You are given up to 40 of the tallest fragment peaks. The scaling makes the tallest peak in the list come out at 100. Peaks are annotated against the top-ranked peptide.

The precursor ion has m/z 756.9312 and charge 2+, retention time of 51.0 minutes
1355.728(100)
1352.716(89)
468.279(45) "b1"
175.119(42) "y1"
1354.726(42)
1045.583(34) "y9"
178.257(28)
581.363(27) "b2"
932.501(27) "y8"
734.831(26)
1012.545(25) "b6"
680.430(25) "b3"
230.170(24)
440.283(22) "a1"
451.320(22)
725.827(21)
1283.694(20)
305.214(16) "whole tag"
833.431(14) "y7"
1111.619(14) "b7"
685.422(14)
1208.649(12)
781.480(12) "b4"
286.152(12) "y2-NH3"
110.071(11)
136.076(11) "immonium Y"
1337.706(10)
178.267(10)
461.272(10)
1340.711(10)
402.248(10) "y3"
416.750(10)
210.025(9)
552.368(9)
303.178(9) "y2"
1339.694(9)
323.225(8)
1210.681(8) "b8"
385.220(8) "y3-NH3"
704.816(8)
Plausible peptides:
  (tmtpro)-YIVTC(cam)AVVQR | high
Formula: C61[13C]7H114N16[15N]2O18S; Monoisotopic mass: 1511.8455 Da; Precursor error: +1.6 ppm; Explained intensity: 42%; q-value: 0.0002; From protein: Dynein light chain Tctex-type 3 (Dynlt3, P56387); Residues: 64-73; Protein's organism: Mus musculus; Order not shown by the fragments: C5-A6

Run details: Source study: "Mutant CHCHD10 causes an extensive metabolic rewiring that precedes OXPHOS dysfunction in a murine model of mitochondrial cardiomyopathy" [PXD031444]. The sample was obtained from Mus musculus. Sample conditions: material: heart. The enzyme used for digestion was trypsin. The measurements used Orbitrap Fusion Lumos as the mass spectrometer and HCD for fragmentation.